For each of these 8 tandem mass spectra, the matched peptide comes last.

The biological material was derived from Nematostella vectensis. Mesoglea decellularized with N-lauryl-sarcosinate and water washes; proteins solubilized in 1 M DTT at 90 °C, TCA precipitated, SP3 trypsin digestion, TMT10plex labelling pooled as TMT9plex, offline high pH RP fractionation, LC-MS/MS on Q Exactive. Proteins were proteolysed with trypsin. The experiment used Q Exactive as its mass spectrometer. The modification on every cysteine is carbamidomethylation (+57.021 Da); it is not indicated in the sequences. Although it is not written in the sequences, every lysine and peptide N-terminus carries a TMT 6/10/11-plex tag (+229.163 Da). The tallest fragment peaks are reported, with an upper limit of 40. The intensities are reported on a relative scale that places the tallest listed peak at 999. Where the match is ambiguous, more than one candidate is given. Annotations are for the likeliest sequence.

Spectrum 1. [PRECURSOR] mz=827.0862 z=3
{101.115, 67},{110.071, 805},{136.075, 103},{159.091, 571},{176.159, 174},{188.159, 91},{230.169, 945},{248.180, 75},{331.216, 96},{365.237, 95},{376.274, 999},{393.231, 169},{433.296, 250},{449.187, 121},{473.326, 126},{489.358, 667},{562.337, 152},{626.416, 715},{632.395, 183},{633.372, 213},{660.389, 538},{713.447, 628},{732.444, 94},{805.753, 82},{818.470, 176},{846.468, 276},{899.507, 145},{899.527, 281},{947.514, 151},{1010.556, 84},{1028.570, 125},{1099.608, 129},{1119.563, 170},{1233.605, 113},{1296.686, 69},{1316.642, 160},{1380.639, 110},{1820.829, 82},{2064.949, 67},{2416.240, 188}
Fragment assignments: 376.27 y1 +K, 489.36 y2 +L, 626.42 y3 +H, 713.45 y4 +S, 899.53 y5 +W, 1028.57 y6 +E, 1099.61 y7 +A, 393.23 b1 +Y, 660.39 b4 +GPI, 846.47 b5 +W, 947.51 b6 +T, 1119.56 b8 +GD, 1233.61 b9 +N, 1380.64 b10 +M[Oxidation], 1010.56 y6-H2O, 1296.69 y9-CH4SO, 1316.64 b10-CH4SO, 365.24 a1, 632.40 a4, 818.47 a5, 805.75 p-CH4SO³⁺, 110.07 imm. H, 136.08 imm. Y, 159.09 imm. W, 230.17 intact tag
Putative peptide: YGPIWTGDNM[Oxidation]AEWSHLK 99%
Mods: oxidation on M10
Calculated monoisotopic mass: 2478.2408 Da
Precursor neutral mass: 2478.237 Da

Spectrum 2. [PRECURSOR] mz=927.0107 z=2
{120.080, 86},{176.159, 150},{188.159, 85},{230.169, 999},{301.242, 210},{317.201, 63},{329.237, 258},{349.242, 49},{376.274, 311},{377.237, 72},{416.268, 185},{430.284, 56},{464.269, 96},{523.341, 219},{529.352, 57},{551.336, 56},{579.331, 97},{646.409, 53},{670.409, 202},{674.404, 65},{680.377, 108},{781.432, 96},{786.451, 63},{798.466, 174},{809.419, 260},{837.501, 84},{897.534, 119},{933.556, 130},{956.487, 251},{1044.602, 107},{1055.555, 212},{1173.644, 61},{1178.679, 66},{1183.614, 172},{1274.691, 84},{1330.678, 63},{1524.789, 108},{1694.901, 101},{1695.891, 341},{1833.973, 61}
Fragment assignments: 376.27 y1 +K, 523.34 y2 +F, 670.41 y3 +F, 798.47 y4 +Q, 897.53 y5 +V, 1044.60 y6 +F, 1173.64 y7 +E, 1274.69 y8 +T, 1524.79 y10 +SY, 329.24 b1 +V, 416.27 b2 +S, 579.33 b3 +Y, 680.38 b4 +T, 809.42 b5 +E, 956.49 b6 +F, 1055.56 b7 +V, 1183.61 b8 +Q, 1330.68 b9 +F, 301.24 a1, 551.34 a3, 120.08 imm. F, 230.17 intact tag
Putative peptide: VSYTEFVQFFK 99%
Mods: only the fixed ones
Calculated monoisotopic mass: 1852.0177 Da
Precursor neutral mass: 1852.007 Da

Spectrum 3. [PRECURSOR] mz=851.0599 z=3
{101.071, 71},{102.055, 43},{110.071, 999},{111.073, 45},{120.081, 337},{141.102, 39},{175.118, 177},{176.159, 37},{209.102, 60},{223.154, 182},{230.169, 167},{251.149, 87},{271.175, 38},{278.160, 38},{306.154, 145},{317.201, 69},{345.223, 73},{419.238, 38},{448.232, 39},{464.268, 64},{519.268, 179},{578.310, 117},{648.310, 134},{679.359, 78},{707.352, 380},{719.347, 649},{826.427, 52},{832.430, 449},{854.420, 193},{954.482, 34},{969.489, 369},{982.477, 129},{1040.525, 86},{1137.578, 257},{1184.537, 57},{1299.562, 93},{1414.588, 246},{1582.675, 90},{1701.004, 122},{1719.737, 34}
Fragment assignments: 175.12 y1 +R, 448.23 y3 +CL, 519.27 y4 +A, 648.31 y5 +E, 719.35 y6 +A, 832.43 y7 +I, 969.49 y8 +H, 1040.53 y9 +A, 1137.58 y10 +P, 317.20 b1 +S, 464.27 b2 +F, 578.31 b3 +N, 707.35 b4 +E, 854.42 b5 +F, 982.48 b6 +Q, 1184.54 b8 +SD, 1299.56 b9 +D, 1414.59 b10 +D, 1582.68 b12 +PA, 1719.74 b13 +H, 271.18 y2-NH3, 679.36 a4, 826.43 a5, 954.48 a6, 209.10 internal AH, 223.15 internal HI-CO, 251.15 internal HI, 306.15 internal PAH, 419.24 internal PAHI, 101.07 imm. Q, 102.06 imm. E, 110.07 imm. H, 120.08 imm. F, 230.17 intact tag, 111.07 imm. H isotope
Putative peptide: SFNEFQSDDDPAHIAEACLR 99%
Mods: only the fixed ones
Calculated monoisotopic mass: 2550.1648 Da
Precursor neutral mass: 2550.158 Da

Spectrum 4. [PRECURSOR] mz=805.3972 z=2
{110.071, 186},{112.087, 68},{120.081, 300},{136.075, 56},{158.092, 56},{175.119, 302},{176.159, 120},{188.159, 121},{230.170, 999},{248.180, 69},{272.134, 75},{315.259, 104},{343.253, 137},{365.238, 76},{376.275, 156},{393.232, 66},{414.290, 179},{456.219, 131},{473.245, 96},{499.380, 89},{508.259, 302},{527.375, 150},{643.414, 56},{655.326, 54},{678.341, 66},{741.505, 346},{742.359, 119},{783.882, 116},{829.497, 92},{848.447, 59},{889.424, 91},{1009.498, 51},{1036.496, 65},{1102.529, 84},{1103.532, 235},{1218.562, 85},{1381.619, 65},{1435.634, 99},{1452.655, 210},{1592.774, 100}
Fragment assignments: 175.12 y1 +R, 473.25 y4 +PSN, 1102.53 y9, 393.23 b1 +Y, 508.26 b2 +D, 655.33 b3 +F, 742.36 b4 +S, 889.42 b5 +F, 1036.50 b6 +F, 158.09 y1-NH3, 272.13 y2-NH3, 456.22 y4-NH3, 365.24 a1, 112.09 imm. R-NH3, 120.08 imm. F, 136.08 imm. Y, 230.17 intact tag
Putative peptide: YDFSFFTPSNR 99%
Mods: only the fixed ones
Calculated monoisotopic mass: 1608.7775 Da
Precursor neutral mass: 1608.780 Da

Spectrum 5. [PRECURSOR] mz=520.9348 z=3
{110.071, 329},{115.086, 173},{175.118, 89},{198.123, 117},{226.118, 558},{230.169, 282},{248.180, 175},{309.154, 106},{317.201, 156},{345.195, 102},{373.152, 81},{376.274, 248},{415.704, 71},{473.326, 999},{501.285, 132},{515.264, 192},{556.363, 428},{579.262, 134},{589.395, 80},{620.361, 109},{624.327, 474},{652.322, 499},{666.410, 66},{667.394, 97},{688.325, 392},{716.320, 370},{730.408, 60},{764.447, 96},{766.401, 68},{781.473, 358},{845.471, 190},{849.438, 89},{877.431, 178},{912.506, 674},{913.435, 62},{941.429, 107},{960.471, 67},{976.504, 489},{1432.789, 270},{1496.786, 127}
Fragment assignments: 376.27 y1 +K, 473.33 y2 +P, 620.36 y3 +M[Oxidation], 845.47 y5 +PQ, 345.20 b1 +D, 579.26 b3 +M[Oxidation]S, 716.32 b4 +H, 941.43 b6 +PQ, 556.36 y3-CH4SO, 730.41 y4-H2O, 781.47 y5-CH4SO, 515.26 b3-CH4SO, 652.32 b4-CH4SO, 877.43 b6-CH4SO, 317.20 a1, 688.33 a4, 913.44 a6, 373.15 internal PQM[Oxidation], 110.07 imm. H, 230.17 intact tag
Putative peptide: DM[Oxidation]SHPQM[Oxidation]PK 99%
Mods: oxidation on M2 and oxidation on M7
Calculated monoisotopic mass: 1559.7842 Da
Precursor neutral mass: 1559.783 Da

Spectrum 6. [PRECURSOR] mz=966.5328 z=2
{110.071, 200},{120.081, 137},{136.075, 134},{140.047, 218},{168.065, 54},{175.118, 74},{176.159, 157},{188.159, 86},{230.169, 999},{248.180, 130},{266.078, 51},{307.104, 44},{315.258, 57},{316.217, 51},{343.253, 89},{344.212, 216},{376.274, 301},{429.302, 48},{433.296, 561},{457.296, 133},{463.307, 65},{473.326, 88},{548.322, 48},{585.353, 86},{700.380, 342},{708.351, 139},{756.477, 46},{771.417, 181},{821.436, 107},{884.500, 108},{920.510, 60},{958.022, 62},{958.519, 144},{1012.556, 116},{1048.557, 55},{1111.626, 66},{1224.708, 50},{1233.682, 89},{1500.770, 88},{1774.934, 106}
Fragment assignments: 376.27 y1 +K, 433.30 y2 +G, 548.32 y3 +D, 708.35 y4 +C, 821.44 y5 +I, 920.51 y6 +V, 1048.56 y7 +Q, 344.21 b1 +N, 457.30 b2 +L, 585.35 b3 +Q, 700.38 b4 +D, 771.42 b5 +A, 884.50 b6 +I, 1012.56 b7 +Q, 1111.63 b8 +V, 1224.71 b9 +I, 316.22 a1, 429.30 a2, 958.02 p-NH3²⁺, 230.17 intact tag
Putative peptide: NLQDAIQVICDGK 99%
Mods: only the fixed ones
Calculated monoisotopic mass: 1931.0552 Da
Precursor neutral mass: 1931.051 Da

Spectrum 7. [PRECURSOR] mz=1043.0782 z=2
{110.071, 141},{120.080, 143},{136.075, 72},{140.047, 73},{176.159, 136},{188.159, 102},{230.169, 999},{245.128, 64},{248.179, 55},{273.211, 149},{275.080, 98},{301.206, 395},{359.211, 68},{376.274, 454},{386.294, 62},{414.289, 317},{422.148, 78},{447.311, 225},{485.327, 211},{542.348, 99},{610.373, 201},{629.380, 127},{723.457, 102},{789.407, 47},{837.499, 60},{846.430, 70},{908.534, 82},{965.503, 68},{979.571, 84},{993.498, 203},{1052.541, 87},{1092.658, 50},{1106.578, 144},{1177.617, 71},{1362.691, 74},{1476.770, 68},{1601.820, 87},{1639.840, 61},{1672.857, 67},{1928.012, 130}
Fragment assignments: 376.27 y1 +K, 447.31 y2 +A, 610.37 y3 +Y, 723.46 y4 +L, 837.50 y5 +N, 908.53 y6 +A, 979.57 y7 +A, 1092.66 y8 +L, 301.21 b1 +A, 414.29 b2 +L, 485.33 b3 +A, 542.35 b4 +G, 629.38 b5 +S, 789.41 b6 +C, 846.43 b7 +G, 993.50 b8 +F, 1106.58 b9 +L, 1177.62 b10 +A, 1362.69 b12 +AN, 273.21 a1, 386.29 a2, 965.50 a8, 120.08 imm. F, 136.08 imm. Y, 230.17 intact tag
Putative peptide: ALAGSCGFLAANLYAK 99%
Mods: only the fixed ones
Calculated monoisotopic mass: 2084.1494 Da
Precursor neutral mass: 2084.142 Da

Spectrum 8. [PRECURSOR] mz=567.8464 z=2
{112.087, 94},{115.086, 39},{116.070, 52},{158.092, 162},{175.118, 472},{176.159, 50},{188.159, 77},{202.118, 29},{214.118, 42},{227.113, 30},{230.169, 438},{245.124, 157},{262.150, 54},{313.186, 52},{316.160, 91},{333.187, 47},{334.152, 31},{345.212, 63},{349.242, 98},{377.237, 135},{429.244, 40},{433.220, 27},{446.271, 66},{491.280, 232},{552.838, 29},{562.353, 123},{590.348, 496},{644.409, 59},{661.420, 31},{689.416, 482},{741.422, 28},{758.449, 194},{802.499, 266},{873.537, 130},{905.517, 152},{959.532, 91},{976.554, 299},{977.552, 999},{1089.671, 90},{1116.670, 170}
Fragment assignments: 175.12 y1 +R, 262.15 y2 +S, 333.19 y3 +A, 446.27 y4 +L, 644.41 y6 +VV, 758.45 y7 +N, 377.24 b1 +F, 491.28 b2 +N, 590.35 b3 +V, 689.42 b4 +V, 802.50 b5 +L, 873.54 b6 +A, 158.09 y1-NH3, 245.12 y2-NH3, 316.16 y3-NH3, 429.24 y4-NH3, 741.42 y7-NH3, 349.24 a1, 562.35 a3, 661.42 a4, 214.12 internal NV, 313.19 internal NVV, 112.09 imm. R-NH3, 230.17 intact tag
Putative peptide: FNVVLASR 99%
Mods: only the fixed ones
Calculated monoisotopic mass: 1133.6760 Da
Precursor neutral mass: 1133.678 Da